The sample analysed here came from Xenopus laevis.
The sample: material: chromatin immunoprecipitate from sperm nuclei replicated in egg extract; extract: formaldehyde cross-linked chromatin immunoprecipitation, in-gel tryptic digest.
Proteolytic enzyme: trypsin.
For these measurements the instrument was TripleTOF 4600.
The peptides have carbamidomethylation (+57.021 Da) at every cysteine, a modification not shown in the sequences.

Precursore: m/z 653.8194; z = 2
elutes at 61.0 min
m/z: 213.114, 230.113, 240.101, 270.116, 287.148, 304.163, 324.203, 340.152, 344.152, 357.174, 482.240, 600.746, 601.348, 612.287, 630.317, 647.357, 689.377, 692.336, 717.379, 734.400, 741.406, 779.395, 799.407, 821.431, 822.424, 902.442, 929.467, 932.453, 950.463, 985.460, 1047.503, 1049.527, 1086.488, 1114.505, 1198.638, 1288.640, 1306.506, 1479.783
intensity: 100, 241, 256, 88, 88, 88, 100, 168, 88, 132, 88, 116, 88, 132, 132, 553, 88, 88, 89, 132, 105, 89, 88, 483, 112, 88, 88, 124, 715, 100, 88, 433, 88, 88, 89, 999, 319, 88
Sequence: QEVESSPFVER
Conf.: high
Calculated mass: 1305.6201 Da | Stretches of unproven order: Q1-E2, P7-V9, E10-R11
Ion assignments: y8 (950.463) | y5 (647.357) | y7 (821.431) | y9 (1049.527) | b2-H2O (240.101) | a2 (230.113) | b3-NH3 (340.152) | b3 (357.174) | y5-NH3 (630.317) | y8-H2O (932.453) | b9-H2O (985.460) | y2 (304.163) | b10-H2O (1114.505)